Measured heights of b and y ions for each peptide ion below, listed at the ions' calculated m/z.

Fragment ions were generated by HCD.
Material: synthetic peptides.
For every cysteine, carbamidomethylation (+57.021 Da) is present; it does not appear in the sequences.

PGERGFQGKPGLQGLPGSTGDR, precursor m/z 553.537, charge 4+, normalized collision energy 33
[957.490,0.05](b9) [859.427,0.05](y9) [829.395,0.05](b8) [802.405,0.03](y8) [772.374,0.03](b7) [761.910,0.17](b15(2+)) [705.368,0.40](b14(2+)) [705.363,0.40](y21(3+)) [691.873,0.05](y14(2+)) [689.321,1.00](y7)
[676.857,0.05](b13(2+)) [644.315,0.04](b6) [622.327,0.03](b19(3+)) [612.828,0.03](b12(2+)) [592.269,0.35](y6) [535.247,0.17](y5) [523.278,0.03](y16(3+)) [470.581,0.08](b14(3+)) [461.584,0.02](y14(3+)) [448.215,0.07](y4)
[386.690,0.03](b7(2+)) [347.167,0.03](y3) [345.164,0.66](y7(2+)) [249.127,0.07](b5(2+)) [175.119,0.10](y1) [155.081,0.10](b2)

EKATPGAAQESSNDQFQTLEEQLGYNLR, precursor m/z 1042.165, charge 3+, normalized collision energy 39
[1610.817,0.07](y13) [1514.672,0.02](b15) [1463.749,0.13](y12) [1386.613,0.05](b14) [1335.690,0.36](y11) [1271.586,0.03](b13) [1234.643,0.36](y10) [1121.559,0.55](y9) [1070.511,0.02](b11) [992.516,0.49](y8)
[984.477,0.02](y16(2+)) [983.479,0.06](b10) [863.473,0.44](y7) [854.437,0.06](b9) [735.415,0.45](y6) [726.378,0.05](b8) [693.810,0.02](b14(2+)) [655.341,0.08](b7) [622.331,1.00](y5) [565.309,0.25](y4)
[430.230,0.27](b4) [402.246,0.36](y3) [329.182,0.51](b3) [288.203,0.26](y2) [258.145,0.21](b2) [175.119,0.60](y1)

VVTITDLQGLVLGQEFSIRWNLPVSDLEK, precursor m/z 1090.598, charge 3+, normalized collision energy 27
[1429.258,0.46](y25(2+)) [1378.734,0.33](y24(2+)) [1356.727,0.22](y11) [1321.221,0.22](y23(2+)) [1264.679,0.52](y22(2+)) [1200.650,1.00](y21(2+)) [1172.139,0.21](y20(2+)) [1115.597,0.58](y19(2+)) [1066.063,0.45](y18(2+)) [1009.521,0.81](y17(2+))
[927.515,0.32](b9) [870.493,0.18](b8) [852.459,0.20](y14(2+)) [787.420,0.48](y7) [742.435,0.17](b7) [629.350,0.33](b6) [591.298,0.23](y5) [514.324,0.23](b5) [413.276,0.21](b4) [394.213,0.10](y7(2+))
[389.239,0.18](y3) [300.192,0.88](b3) [199.144,0.73](b2) [147.113,0.31](y1)

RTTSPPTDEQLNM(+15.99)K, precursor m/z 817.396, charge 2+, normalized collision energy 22
[1340.644,0.41](b12) [1226.601,0.59](b11) [1188.557,0.32](y10) [856.416,1.00](b8) [778.376,0.91](y6) [744.343,0.53](b13(2+)) [521.275,0.34](y4) [446.236,0.62](b4) [359.204,0.32](b3) [294.148,0.29](y2)

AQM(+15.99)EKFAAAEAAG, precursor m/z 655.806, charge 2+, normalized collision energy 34
[1164.535,0.08](b11) [1111.509,0.04](y11) [1093.498,0.34](b10) [964.473,0.69](y10) [964.456,0.69](b9) [893.419,0.68](b8) [835.431,0.03](y9) [822.381,0.45](b7) [751.344,0.22](b6) [707.336,0.02](y8)
[604.276,0.16](b5) [582.771,0.09](b11(2+)) [560.267,0.06](y7) [547.253,0.71](b10(2+)) [489.230,0.09](y6) [482.740,0.88](y10(2+)) [482.731,0.88](b9(2+)) [476.181,0.30](b4) [447.213,0.79](b8(2+)) [418.193,0.04](y5)
[411.694,0.26](b7(2+)) [376.176,0.05](b6(2+)) [347.138,0.34](b3) [218.114,0.35](y3) [200.103,1.00](b2) [147.076,0.82](y2)

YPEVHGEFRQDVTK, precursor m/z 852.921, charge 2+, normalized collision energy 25
[1358.612,0.21](b11) [1216.607,0.79](y10) [1079.548,0.91](y9) [893.484,0.29](y7) [779.868,0.66](b13(2+)) [771.389,1.00](y13(2+)) [729.344,0.77](b12(2+)) [722.863,0.28](y12(2+)) [679.810,0.18](b11(2+)) [658.341,0.55](y11(2+))
[626.293,0.61](b5) [608.807,0.24](y10(2+)) [489.234,0.51](b4) [390.166,0.27](b3) [347.229,0.62](y3) [261.123,0.19](b2) [248.160,0.54](y2)

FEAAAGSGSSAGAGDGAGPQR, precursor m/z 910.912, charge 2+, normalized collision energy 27
[1544.705,0.09](y19) [1473.668,0.10](y18) [1402.631,0.49](y17) [1331.594,1.00](y16) [1274.572,0.28](y15) [1236.513,0.06](b15) [1187.540,0.51](y14) [1130.518,0.23](y13) [1043.486,0.37](y12) [956.454,0.34](y11)
[936.406,0.09](b11) [885.417,0.62](y10) [865.369,0.05](b10) [828.396,0.17](y9) [778.337,0.10](b9) [772.856,0.22](y19(2+)) [757.359,0.31](y8) [737.337,0.14](y18(2+)) [701.819,0.18](y17(2+)) [700.337,0.12](y7)
[666.300,0.12](y16(2+)) [634.283,0.13](b7) [585.310,0.41](y6) [547.251,0.09](b6) [490.230,0.22](b5) [457.252,0.25](y4) [419.193,0.34](b4) [400.230,0.16](y3) [348.155,0.57](b3) [277.118,0.31](b2)
[175.119,0.08](y1)

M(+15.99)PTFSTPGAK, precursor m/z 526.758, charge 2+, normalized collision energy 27
[905.473,0.39](y9) [835.365,0.02](b8) [808.420,0.81](y8) [707.372,0.67](y7) [681.291,0.04](b6) [580.244,0.04](b5) [560.304,0.75](y6) [493.212,0.05](b4) [473.272,0.22](y5) [453.240,0.40](y9(2+))
[404.714,0.04](y8(2+)) [372.224,1.00](y4) [346.143,0.16](b3) [275.171,0.06](y3) [245.095,0.95](b2) [218.150,0.05](y2) [147.113,0.23](y1)

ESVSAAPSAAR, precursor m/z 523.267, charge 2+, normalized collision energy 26
[916.485,0.01](y10) [829.453,0.07](y9) [730.384,0.50](y8) [643.352,0.29](y7) [642.309,0.01](b7) [572.315,0.51](y6) [545.257,0.03](b6) [501.278,1.00](y5) [474.219,0.03](b5) [458.746,0.01](y10(2+))
[415.230,0.06](y9(2+)) [404.225,0.02](y4) [403.182,0.04](b4) [365.696,0.04](y8(2+)) [322.180,0.01](y7(2+)) [317.193,0.01](y3) [316.150,0.06](b3) [286.661,0.03](y6(2+)) [251.143,0.05](y5(2+)) [246.156,0.01](y2)
[217.082,0.12](b2) [175.119,0.01](y1)

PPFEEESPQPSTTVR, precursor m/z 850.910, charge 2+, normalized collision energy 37
[1603.760,0.20](y14) [1506.707,0.30](y13) [1359.639,0.35](y12) [1230.596,0.33](y11) [1101.553,0.36](y10) [1041.452,0.10](b9) [972.511,0.64](y9) [885.479,1.00](y8) [816.341,0.14](b7) [802.384,0.05](y14(2+))
[788.426,0.06](y7) [729.309,0.11](b6) [660.367,0.49](y6) [600.266,0.13](b5) [563.315,0.04](y5) [476.283,0.04](y4) [471.224,0.23](b4) [443.243,0.08](y8(2+)) [375.235,0.05](y3) [342.181,0.12](b3)
[274.187,0.05](y2) [195.113,0.10](b2) [175.119,0.22](y1)

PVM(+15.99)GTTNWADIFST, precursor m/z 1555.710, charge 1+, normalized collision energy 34
[1202.551,0.06](b11) [1089.467,0.52](b10) [974.440,0.08](b9) [903.403,0.37](b8) [839.393,0.35](y7) [717.324,0.65](b7) [603.281,0.19](b6) [502.233,0.37](b5) [401.185,0.30](b4) [344.164,1.00](b3)
[197.128,0.38](b2)